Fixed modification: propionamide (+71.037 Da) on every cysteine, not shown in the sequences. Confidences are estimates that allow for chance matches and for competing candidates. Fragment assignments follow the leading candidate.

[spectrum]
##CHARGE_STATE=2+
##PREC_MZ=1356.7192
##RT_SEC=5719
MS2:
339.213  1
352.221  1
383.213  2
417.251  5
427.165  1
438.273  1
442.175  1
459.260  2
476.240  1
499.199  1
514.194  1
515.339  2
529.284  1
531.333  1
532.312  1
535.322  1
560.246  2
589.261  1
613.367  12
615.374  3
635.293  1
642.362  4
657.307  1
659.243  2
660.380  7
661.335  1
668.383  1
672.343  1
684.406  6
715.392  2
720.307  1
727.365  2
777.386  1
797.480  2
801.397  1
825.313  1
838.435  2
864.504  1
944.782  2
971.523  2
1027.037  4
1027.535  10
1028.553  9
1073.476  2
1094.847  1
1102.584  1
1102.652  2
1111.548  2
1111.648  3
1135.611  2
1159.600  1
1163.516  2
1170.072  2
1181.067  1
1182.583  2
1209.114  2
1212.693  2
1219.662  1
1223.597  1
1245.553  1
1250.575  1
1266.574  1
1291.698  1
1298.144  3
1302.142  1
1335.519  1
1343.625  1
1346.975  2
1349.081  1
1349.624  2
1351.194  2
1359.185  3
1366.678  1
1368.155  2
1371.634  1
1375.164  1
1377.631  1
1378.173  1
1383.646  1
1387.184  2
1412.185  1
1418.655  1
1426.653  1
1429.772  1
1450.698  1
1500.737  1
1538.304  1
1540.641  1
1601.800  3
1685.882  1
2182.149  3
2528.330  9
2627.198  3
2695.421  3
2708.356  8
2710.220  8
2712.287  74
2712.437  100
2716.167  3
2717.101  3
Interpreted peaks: y3 (417.251); y5 (613.367); y6 (684.406); y7 (797.480); y8 (971.523); y9 (1028.553); y13 (1500.737); y14 (1601.800); y14^2+ (801.397); y18^2+ (1027.037); y22 (2528.330); b5 (532.312); b6 (660.380); b10 (1111.648); b11 (1212.693); b6-H2O (642.362); precursor (2712.437)
First choice: AILFSQPLQITDTQQGCIAPVELR (90%)
Modified residues: only the fixed ones; Chemical formula: C120H198N32O37S; Calculated mass: 2711.4316 Da; Precursor error: -2.9 ppm; Share of listed intensity explained: 44%; Bond coverage: 11 of 23; Species: Homo sapiens; Measured neutral mass: 2711.424 Da; Order not shown by the fragments: A1-I2, L3-S5, P7-I10, D12-Q15, P20-V21, E22-R24

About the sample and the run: Sample source (organism): Homo sapiens. Sample conditions: material: cerebral cortex; clinical group: Alzheimer disease; extract: sarkosyl-insoluble fraction. Digestion enzyme: trypsin. Measured on timsTOF Pro.